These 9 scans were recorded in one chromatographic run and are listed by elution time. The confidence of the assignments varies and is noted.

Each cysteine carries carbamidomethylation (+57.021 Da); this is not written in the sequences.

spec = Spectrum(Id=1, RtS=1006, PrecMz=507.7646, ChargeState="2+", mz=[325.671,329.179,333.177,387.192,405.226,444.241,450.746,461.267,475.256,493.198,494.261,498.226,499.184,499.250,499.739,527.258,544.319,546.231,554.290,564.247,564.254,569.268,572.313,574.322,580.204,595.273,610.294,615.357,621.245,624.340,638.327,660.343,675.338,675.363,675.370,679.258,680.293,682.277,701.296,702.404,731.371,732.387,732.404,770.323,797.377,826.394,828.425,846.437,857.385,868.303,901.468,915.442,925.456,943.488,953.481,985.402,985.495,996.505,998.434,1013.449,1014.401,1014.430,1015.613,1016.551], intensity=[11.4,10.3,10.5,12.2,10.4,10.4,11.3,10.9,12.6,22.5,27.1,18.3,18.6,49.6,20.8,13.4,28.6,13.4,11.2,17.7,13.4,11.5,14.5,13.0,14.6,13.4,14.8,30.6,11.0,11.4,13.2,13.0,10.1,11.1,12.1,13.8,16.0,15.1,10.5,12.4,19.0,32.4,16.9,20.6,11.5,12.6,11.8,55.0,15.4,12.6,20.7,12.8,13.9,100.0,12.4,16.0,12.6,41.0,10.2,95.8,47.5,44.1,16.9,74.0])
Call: APNGTVQEAK, probability 0.99
Intensity explained: 23%
Assigned peaks:
m/z 475.256: y4
m/z 574.322: y5
m/z 675.370: y6
m/z 732.387: y7
m/z 846.437: y8
m/z 943.488: y9
m/z 797.377: b8
m/z 329.179: y3-H2O
m/z 828.425: y8-H2O
m/z 499.250: parent-NH3++

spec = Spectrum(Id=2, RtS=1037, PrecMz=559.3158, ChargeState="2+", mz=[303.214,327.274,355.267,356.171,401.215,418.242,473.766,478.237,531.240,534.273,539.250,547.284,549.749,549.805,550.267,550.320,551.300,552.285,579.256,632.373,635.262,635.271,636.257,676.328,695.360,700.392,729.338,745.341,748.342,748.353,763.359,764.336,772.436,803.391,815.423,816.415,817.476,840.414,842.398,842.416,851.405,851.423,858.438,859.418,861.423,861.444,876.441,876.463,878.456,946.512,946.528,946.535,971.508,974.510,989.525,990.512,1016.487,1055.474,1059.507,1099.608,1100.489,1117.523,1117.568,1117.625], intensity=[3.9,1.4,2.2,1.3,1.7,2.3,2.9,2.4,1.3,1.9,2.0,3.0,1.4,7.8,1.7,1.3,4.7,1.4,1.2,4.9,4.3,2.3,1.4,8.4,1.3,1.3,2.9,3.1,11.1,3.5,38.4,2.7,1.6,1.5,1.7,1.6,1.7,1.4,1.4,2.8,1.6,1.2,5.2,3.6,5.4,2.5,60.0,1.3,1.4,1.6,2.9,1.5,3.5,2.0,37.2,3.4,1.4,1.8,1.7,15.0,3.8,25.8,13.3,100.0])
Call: KLLSEEDRK, probability 0.99
Intensity explained: 63%
Assigned peaks:
m/z 303.214: y2
m/z 418.242: y3
m/z 547.284: y4
m/z 676.328: y5
m/z 763.359: y6
m/z 876.441: y7
m/z 989.525: y8
m/z 355.267: b3
m/z 700.392: b6
m/z 815.423: b7
m/z 971.508: b8
m/z 401.215: y3-NH3
m/z 745.341: y6-H2O
m/z 858.438: y7-H2O
m/z 859.418: y7-NH3
m/z 327.274: a3
m/z 1117.625: parent

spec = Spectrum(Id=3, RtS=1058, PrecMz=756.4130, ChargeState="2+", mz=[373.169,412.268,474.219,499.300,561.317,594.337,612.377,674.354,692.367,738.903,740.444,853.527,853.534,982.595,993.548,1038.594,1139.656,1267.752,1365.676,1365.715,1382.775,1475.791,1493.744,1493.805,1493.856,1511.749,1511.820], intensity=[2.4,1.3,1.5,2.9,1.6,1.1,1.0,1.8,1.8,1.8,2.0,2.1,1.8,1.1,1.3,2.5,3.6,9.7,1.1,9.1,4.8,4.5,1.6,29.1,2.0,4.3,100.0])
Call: EDKTGQLQLSHKK, probability 0.99
Intensity explained: 72%
Assigned peaks:
m/z 412.268: y3
m/z 499.300: y4
m/z 612.377: y5
m/z 740.444: y6
m/z 853.527: y7
m/z 1139.656: y10
m/z 1267.752: y11
m/z 1382.775: y12
m/z 373.169: b3
m/z 474.219: b4
m/z 1365.715: b12
m/z 674.354: b12-H2O++
m/z 1511.820: parent

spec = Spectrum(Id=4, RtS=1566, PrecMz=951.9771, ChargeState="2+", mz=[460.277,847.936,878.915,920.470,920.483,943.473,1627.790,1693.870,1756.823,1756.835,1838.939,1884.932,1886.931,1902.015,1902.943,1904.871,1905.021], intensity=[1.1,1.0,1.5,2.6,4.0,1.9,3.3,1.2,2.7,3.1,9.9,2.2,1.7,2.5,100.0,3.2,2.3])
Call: HAVTRFPETM(ox)QEALEK, probability 0.90
Intensity explained: 77%
Assigned peaks:
m/z 460.277: y4
m/z 1627.790: b14
m/z 1756.835: b15
m/z 878.915: b15++
m/z 920.470: b8-H2O
m/z 1902.943: parent

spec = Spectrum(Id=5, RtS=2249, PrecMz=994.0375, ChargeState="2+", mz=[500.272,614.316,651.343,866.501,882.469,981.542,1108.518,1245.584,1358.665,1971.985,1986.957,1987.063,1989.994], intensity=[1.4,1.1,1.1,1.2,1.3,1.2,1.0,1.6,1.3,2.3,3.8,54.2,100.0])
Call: IKEEPVAVAEITETTSAAK, probability 0.60
Assigned peaks:
m/z 500.272: b4
m/z 866.501: b8
m/z 1987.063: parent

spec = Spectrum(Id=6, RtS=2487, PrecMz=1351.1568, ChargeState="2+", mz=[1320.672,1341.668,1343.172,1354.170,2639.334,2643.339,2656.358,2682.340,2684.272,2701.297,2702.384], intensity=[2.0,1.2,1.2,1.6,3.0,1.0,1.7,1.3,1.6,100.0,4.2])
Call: YSNNNETIMVAPAGGFYSNPELGKK, probability 0.60
Assigned peaks:
m/z 2701.297: parent

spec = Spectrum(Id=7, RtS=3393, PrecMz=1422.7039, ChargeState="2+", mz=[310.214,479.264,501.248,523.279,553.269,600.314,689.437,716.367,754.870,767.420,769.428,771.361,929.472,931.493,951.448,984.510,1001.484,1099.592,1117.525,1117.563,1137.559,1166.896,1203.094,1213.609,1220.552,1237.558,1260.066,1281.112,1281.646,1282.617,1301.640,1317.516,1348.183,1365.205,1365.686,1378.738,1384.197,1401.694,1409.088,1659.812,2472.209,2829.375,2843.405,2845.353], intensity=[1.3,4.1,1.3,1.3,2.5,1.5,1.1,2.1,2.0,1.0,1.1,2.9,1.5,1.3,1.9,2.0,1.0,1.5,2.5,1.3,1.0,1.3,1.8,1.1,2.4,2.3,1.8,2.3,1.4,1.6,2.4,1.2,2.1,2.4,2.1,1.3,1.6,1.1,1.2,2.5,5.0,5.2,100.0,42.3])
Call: DVASPTIM(ox)GLDSNNLSNVAYSSIFANK, probability 0.90
Intensity explained: 8%
Assigned peaks:
m/z 479.264: y4
m/z 929.472: y8
m/z 1099.592: y10
m/z 1213.609: y11
m/z 1137.559: y21++
m/z 2472.209: y23
m/z 1001.484: b10
m/z 553.269: b6-H2O

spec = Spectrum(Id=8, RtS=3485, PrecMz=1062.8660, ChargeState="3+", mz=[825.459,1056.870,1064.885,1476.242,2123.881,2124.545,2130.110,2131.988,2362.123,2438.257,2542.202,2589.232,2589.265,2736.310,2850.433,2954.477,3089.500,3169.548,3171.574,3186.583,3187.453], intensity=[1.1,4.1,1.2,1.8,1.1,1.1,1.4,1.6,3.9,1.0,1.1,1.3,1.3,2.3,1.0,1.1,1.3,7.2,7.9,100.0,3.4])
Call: VHTLFNISEVCDILQENGELTENEVKR, probability 0.60
Assigned peaks:
m/z 2362.123: y20
m/z 2589.232: y22
m/z 2736.310: y23
m/z 825.459: b7
m/z 2542.202: b22
m/z 3186.583: parent

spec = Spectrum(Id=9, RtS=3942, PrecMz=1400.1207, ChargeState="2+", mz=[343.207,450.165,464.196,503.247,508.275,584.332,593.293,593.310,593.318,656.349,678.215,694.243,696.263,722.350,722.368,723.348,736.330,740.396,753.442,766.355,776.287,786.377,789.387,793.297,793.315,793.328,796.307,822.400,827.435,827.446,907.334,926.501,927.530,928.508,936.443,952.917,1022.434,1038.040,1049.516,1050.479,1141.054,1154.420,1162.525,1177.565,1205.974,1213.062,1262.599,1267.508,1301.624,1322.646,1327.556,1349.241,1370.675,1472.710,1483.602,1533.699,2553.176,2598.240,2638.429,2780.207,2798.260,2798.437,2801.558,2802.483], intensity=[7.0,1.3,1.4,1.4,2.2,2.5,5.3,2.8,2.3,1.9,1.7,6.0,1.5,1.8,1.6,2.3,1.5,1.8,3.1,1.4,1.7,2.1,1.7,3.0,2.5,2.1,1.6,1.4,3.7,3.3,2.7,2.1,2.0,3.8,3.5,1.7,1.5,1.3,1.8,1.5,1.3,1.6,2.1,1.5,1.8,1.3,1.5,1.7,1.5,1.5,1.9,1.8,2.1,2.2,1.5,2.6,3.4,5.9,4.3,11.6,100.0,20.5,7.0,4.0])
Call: NMDDFAVMNDIYASYLDVESYPAR, probability 0.90
Intensity explained: 13%
Assigned peaks:
m/z 343.207: y3
m/z 593.310: y5
m/z 722.350: y6
m/z 936.443: y8
m/z 1049.516: y9
m/z 1370.675: y12
m/z 1533.699: y13
m/z 694.243: b6
m/z 793.315: b7
m/z 776.287: b7-NH3
m/z 907.334: b8-NH3
m/z 1483.602: b13-NH3

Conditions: The sample material stems from Chryseobacterium nematophagum. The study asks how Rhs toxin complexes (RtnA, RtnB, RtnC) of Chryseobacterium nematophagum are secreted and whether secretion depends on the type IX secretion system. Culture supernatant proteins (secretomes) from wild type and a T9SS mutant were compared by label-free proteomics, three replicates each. Overnight culture supernatants were filtered and proteins precipitated with TCA, then digested with trypsin by FASP. Peptides were run by nanoLC on a C18 Aurora column coupled to a timsTOF HT in DDA-PASEF mode. Sample conditions: material: culture supernatant (secreted proteins); time: overnight culture; extract: TCA precipitation. Proteins were subjected to digestion with trypsin. Instrument of acquisition: timsTOF HT.